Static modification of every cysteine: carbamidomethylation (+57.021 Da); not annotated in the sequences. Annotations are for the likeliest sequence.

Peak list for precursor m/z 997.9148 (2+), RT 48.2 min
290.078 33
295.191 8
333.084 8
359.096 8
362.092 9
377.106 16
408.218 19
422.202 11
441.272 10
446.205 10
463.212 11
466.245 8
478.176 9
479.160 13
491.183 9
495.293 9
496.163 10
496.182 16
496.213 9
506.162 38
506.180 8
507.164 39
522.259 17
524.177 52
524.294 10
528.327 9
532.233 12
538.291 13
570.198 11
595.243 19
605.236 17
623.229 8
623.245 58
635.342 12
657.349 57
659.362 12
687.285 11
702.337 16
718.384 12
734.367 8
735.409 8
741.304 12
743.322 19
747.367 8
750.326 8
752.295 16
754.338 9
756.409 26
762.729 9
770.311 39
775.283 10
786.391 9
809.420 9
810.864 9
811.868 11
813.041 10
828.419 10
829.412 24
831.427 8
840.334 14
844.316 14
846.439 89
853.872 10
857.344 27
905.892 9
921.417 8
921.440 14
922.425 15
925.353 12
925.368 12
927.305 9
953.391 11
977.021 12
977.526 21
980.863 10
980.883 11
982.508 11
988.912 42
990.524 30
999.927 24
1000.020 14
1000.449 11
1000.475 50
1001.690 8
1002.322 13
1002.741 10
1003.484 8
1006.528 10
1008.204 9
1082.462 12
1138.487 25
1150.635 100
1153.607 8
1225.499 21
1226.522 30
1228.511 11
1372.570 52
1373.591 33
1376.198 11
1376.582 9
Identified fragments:
* 408.218 = y3 +NFK
* 522.259 = y4 +N
* 635.342 = y5 +L
* 921.440 = y8 +DGN
* 1138.487 = y10 +GC
* 1225.499 = y11 +S
* 1372.570 = y12 +F
* 290.078 = b2 +CE
* 377.106 = b3 +S
* 524.177 = b4 +F
* 623.245 = b5 +V
* 770.311 = b6 +F
* 857.344 = b7 +S
* 532.233 = y9-H2O²⁺
* 359.096 = b3-H2O
* 506.162 = b4-H2O
* 605.236 = b5-H2O
* 752.295 = b6-H2O
* 496.182 = a4
* 988.912 = p-H2O²⁺
* 333.084 = int(GCD)
* 463.212 = int(ESFV)
Candidate: CESFVFSGCDGNLNNFK
ID confidence: near certain, 99%
Monoisotopic mass: 1993.8298 Da | Precursor neutral mass: 1993.815 Da | Order not shown by the fragments: C1-E2, G8-C9, D10-N12, N15-K17

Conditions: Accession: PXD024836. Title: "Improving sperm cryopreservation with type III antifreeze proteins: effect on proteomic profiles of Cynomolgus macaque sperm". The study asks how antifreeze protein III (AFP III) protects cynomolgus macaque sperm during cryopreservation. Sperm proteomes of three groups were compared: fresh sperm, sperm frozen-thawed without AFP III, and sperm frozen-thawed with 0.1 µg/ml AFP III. Sample details: organism: Macaca fascicularis; material: sperm. Protease used: trypsin. The data come from timsTOF Pro.